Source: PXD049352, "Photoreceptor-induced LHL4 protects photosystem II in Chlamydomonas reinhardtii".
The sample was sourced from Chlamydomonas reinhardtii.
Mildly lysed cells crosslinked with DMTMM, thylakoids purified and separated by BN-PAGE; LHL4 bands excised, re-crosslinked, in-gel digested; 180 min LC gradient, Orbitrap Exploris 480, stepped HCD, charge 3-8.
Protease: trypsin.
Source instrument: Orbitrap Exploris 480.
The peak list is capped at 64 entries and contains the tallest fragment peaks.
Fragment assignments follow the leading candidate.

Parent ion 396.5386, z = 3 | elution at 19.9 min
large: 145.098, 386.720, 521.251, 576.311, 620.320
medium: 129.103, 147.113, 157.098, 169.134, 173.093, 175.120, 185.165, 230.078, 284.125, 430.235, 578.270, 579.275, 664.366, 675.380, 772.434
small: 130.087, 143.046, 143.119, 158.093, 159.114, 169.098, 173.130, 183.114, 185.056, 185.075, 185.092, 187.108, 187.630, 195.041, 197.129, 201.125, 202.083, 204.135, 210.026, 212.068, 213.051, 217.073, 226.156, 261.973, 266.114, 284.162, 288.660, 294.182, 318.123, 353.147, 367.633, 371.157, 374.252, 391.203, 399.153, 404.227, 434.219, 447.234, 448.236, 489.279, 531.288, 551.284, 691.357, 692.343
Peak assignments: 158.093 is y1-NH3; 175.120 is y1; 187.630 is y3^2; 202.083 is a2; 212.068 is b2-H2O; 213.051 is b2-NH3; 230.078 is b2; 284.162 is internal-VSP; 288.660 is y5^2; 374.252 is y3; 386.720 is y7^2; 399.153 is b4-NH3; 430.235 is y8^2; 489.279 is y4; 576.311 is y5; 675.380 is y6; 772.434 is y7
Hits:
#1 DNVSPVSDAKR (prob. 99%)
Mods: none | Elemental formula: C48H82N16O19 | Calculated mass: 1186.5942 Da | Precursor mass error: -0.2 ppm | Bond coverage: 8 of 10